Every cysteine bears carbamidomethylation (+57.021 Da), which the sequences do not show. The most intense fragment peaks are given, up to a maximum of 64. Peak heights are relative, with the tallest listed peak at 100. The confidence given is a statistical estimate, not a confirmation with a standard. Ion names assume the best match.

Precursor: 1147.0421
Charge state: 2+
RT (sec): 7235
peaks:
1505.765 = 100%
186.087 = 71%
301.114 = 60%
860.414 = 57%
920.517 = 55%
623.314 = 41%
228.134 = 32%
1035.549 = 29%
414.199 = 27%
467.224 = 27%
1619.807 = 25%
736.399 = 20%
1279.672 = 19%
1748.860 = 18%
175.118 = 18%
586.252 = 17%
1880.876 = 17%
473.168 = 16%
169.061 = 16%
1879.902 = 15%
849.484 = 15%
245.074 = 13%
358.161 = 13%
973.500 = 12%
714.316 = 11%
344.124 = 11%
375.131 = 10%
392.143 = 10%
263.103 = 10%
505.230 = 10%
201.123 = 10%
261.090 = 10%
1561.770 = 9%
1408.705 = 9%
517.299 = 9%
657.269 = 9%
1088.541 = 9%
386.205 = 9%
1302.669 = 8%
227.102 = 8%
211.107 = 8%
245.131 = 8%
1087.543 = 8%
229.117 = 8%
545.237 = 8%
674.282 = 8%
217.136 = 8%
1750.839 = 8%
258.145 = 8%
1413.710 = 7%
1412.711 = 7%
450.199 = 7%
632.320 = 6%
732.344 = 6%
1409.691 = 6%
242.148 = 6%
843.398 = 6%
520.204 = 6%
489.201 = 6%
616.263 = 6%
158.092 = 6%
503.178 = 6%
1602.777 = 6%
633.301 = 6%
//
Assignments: a2 158.092 | b2-NH3 169.061 | y1 175.118 | b2 186.087 | internal-DI-CO 201.123 | internal-IM-CO 217.136 | internal-PE 227.102 | internal-DI 229.117 | internal-IM 245.131 | internal-ME 261.090 | b3 301.114 | internal-MEN 375.131 | a4 386.205 | b4 414.199 | y3-NH3 450.199 | y3 467.224 | internal-DIME 489.201 | b5 545.237 | internal-PEMLD 586.252 | y5 623.314 | b6 674.282 | y6 736.399 | y7 849.484 | y8 920.517 | y9 1035.549 | y11 1279.672 | y12 1408.705 | y13 1505.765 | y14-NH3 1602.777 | y14 1619.807 | y15 1748.860 | y16 1879.902
ID: NADIMENPEMLDALIGVYER, probability 99%
Calculated mass: 2292.0766 Da; Precursor mass error: -3.0 ppm; Backbone bonds with an ion: 15 of 19; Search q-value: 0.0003; Measured neutral mass: 2292.070 Da; Residues the ladder does not order: N1-A2, M10-L11, G16-V17, Y18-E19

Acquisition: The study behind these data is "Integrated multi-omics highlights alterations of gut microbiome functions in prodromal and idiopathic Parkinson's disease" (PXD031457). Peptides were produced with trypsin as the protease. Instrument for these spectra: Q Exactive HF.